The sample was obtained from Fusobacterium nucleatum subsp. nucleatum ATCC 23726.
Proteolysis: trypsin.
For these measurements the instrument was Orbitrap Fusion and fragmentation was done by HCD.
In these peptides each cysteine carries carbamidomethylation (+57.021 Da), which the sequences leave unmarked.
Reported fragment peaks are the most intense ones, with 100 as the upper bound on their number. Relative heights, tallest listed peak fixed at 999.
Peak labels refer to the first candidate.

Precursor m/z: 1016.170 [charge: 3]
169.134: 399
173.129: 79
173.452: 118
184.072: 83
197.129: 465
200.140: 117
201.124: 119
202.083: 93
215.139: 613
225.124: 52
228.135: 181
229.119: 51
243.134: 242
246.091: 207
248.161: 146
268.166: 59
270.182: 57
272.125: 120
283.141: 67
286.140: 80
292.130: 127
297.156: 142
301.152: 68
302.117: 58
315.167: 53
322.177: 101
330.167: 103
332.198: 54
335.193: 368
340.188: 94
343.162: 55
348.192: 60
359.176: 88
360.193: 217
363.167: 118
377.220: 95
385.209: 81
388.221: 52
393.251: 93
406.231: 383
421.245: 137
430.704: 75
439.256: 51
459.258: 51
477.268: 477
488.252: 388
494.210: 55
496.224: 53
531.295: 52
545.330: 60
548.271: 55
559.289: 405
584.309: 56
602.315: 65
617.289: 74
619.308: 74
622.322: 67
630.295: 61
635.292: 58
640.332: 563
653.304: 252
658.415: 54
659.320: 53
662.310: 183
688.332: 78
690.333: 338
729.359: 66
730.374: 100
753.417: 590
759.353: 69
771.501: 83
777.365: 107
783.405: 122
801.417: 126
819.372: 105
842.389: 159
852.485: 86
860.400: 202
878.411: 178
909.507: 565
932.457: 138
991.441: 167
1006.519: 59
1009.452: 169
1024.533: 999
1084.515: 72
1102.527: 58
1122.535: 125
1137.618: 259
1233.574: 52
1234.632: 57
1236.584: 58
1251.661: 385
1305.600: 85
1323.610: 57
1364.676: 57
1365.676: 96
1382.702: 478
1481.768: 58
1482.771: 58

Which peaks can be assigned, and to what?
| m/z | ion |
|---|---|
| 248.161 | y2 +TK |
| 335.193 | y3 +S |
| 406.231 | y4 +A |
| 477.268 | y5 +A |
| 640.332 | y6 +Y |
| 753.417 | y7 +L |
| 852.485 | y8 +V |
| 909.507 | y9 +G |
| 1024.533 | y10 +D |
| 1137.618 | y11 +I |
| 1251.661 | y12 +N |
| 1382.702 | y13 +M |
| 1481.768 | y14 +V |
| 243.134 | b2 +EI |
| 340.188 | b3 +P |
| 439.256 | b4 +V |
| 602.315 | b5 +Y |
| 730.374 | b6 +Q |
| 801.417 | b7 +A |
| 932.457 | b8 +M |
| 388.221 | y4-H2O |
| 459.258 | y5-H2O |
| 622.322 | y6-H2O |
| 1006.519 | y10-H2O |
| 1234.632 | y12-NH3 |
| 1365.676 | y13-NH3 |
| 225.124 | b2-H2O |
| 322.177 | b3-H2O |
| 421.245 | b4-H2O |
| 584.309 | b5-H2O |
| 783.405 | b7-H2O |
| 1102.527 | b10-H2O |
| 1233.574 | b11-H2O |
| 215.139 | a2 |
| 169.134 | internal PV-CO |
| 184.072 | internal NS-H2O |
| 197.129 | internal PV |
| 200.140 | internal LN-CO |
| 201.124 | internal ID-CO |
| 202.083 | internal NS |
| 228.135 | internal LN |
| 229.119 | internal ID |
| 246.091 | internal MN |
| 270.182 | internal GVL |
| 272.125 | internal DGV |
| 283.141 | internal NSV-H2O |
| 286.140 | internal IDG |
| 292.130 | internal YQ |
| 297.156 | internal LNS-H2O |
| 301.152 | internal NSV |
| 315.167 | internal LNS |
| 343.162 | internal NID |
| 348.192 | internal LYA |
| 359.176 | internal MLN |
| 360.193 | internal PVY |
| 363.167 | internal YQA |
| 385.209 | internal IDGV |
| 488.252 | internal PVYQ |
| 494.210 | internal YQAM |
| 559.289 | internal PVYQA |
| 690.333 | internal PVYQAM |
| 1482.771 | y14+i |

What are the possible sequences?
EIPVYQAMSTMLNSVMNIDGVLYAASTK
Match confidence: confident
Also possible: none close

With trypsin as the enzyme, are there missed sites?
Missed cleavages: none.

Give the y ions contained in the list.
y2, y3, y4, y5, y6, y7, y8, y9, y10, y11, y12, y13 and y14.

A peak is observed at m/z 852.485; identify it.
m/z 852.485 is due to y8, that is, the last 8 residues (VLYAASTK), charge 1+.